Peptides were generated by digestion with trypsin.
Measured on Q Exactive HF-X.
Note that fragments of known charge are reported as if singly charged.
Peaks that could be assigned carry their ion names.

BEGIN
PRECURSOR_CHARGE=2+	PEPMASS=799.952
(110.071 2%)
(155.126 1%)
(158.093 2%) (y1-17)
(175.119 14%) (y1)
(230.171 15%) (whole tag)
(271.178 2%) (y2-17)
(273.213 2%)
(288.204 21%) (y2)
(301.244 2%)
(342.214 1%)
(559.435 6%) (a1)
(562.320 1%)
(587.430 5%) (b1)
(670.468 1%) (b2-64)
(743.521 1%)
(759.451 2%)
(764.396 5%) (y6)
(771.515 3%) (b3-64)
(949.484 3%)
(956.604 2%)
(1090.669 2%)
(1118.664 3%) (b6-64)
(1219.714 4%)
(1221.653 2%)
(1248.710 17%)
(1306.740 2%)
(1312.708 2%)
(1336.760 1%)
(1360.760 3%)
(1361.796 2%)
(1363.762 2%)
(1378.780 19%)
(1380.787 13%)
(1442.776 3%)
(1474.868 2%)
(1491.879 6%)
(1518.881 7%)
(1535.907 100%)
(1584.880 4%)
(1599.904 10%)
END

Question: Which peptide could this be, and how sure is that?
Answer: (tmt)-K(tmt)M(ox)TPSYEIR (confidence 0.99)